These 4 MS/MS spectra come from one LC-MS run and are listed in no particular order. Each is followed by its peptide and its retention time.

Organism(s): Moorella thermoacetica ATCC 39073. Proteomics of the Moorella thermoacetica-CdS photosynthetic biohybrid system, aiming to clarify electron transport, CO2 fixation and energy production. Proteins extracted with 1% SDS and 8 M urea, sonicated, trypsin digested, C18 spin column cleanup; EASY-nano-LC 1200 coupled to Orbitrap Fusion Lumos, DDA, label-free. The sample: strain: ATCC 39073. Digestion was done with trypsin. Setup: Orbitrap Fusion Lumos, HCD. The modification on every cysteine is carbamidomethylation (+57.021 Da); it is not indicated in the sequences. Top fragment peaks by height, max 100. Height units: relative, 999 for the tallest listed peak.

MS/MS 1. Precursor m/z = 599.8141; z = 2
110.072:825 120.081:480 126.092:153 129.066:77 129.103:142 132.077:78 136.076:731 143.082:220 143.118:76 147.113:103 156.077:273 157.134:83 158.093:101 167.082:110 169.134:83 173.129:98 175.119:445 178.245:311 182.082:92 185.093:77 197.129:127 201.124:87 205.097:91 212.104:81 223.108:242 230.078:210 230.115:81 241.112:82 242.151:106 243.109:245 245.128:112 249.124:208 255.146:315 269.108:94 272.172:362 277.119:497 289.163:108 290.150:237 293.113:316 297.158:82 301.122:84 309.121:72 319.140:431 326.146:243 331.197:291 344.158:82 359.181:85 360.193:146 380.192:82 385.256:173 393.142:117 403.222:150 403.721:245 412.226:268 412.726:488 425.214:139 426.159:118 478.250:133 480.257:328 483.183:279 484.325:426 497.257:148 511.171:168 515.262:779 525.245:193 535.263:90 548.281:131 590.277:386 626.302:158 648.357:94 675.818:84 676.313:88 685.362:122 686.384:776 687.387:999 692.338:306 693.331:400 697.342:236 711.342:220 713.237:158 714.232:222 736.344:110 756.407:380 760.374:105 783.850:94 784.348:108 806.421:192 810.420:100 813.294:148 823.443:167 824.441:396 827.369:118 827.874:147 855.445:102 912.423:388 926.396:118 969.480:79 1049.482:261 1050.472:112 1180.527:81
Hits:
* GGQTVAGIPVYH 0.99
Assignments:
110.072  imm. H
136.076  imm. Y
156.077  y1
243.109  b3
319.140  y2
326.146  b4-H2O
344.158  b4
425.214  b5-H2O
515.262  y4
685.362  y6
756.407  y7
Eluted at 51.5 min

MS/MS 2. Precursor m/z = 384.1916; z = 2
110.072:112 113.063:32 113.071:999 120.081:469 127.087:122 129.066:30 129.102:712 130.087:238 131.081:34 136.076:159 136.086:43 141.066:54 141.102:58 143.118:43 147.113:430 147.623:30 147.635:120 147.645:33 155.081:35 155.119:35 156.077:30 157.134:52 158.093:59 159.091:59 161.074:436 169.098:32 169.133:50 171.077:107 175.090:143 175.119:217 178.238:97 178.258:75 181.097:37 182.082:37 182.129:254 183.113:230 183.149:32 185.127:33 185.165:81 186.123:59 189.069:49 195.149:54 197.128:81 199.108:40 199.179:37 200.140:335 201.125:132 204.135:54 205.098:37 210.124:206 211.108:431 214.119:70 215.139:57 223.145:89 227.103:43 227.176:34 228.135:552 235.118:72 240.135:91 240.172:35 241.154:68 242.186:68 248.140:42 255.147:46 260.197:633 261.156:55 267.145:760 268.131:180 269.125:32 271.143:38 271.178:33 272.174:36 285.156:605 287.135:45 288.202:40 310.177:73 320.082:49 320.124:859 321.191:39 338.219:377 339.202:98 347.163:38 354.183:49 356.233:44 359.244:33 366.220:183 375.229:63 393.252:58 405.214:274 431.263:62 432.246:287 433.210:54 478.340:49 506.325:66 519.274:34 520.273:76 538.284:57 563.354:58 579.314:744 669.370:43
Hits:
* GMFGDIK 0.95
Assignments:
120.081  imm. F
129.102  y1-H2O
130.087  y1-NH3
147.113  y1
161.074  a2
189.069  b2
242.186  y2-H2O
260.197  y2
320.124  internal FGD
432.246  y4
433.210  internal FGDI
579.314  y5
Eluted at 45.5 min

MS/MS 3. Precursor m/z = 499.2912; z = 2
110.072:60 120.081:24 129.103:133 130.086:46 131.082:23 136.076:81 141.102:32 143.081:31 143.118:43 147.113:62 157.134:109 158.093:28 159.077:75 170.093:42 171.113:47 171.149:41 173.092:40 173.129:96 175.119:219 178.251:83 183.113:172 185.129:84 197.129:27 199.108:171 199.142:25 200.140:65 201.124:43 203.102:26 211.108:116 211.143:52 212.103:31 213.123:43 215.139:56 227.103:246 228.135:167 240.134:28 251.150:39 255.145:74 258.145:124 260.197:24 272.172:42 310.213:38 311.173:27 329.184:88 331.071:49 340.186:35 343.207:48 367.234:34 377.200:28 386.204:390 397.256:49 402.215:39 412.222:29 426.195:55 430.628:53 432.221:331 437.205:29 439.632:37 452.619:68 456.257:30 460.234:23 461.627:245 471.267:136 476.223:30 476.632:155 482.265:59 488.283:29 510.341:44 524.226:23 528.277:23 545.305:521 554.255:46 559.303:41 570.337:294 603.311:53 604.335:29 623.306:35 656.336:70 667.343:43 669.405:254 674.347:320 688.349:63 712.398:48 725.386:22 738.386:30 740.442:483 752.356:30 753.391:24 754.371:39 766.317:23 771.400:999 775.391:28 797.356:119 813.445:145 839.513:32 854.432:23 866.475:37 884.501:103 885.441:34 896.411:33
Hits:
* TGVAVVQAPR 0.99
Assignments:
131.082  a2
158.093  y1-NH3
159.077  b2
175.119  y1
228.135  internal GVA
240.134  b3-H2O
255.145  y2-NH3
258.145  b3
272.172  y2
311.173  b4-H2O
329.184  b4
343.207  y3
471.267  y4
570.337  y5
669.405  y6
740.442  y7
839.513  y8
Eluted at 24.0 min

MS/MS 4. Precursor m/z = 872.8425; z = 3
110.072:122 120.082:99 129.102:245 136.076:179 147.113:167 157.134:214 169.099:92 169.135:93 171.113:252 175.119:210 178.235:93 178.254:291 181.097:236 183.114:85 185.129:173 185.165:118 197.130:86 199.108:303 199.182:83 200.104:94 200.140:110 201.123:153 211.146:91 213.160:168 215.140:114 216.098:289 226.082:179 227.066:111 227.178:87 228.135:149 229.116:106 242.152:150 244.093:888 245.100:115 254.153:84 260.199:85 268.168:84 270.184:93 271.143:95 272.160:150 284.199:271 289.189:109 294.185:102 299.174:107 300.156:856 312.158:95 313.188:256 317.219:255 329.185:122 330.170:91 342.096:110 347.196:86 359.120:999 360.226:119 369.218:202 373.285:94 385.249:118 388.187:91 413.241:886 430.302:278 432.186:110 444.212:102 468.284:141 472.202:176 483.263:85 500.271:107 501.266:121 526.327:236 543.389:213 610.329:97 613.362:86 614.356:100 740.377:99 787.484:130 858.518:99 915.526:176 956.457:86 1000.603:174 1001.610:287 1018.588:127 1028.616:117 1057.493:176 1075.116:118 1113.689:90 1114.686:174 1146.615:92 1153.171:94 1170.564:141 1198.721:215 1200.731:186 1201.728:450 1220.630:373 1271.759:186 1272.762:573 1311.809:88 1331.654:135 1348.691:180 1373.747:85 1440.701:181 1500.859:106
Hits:
* PTIGVITNIGTTHLGLLGSIANIAAAK 0.99
Assignments:
110.072  imm. H
129.102  y1-H2O
147.113  y1
171.113  a2
181.097  b2-H2O
199.108  b2
200.140  y2-H2O
201.123  y2-NH3
272.160  y3-NH3
284.199  a3
289.189  y3
294.185  y6^2+
360.226  y4
369.218  b4
468.284  b5
858.518  y9
915.526  y10
1018.588  y21^2+
1028.616  y11
1075.116  y22^2+
1153.171  y24^2+
1198.721  y13
1200.731  y25-H2O^2+
1311.809  y14
Eluted at 104.8 min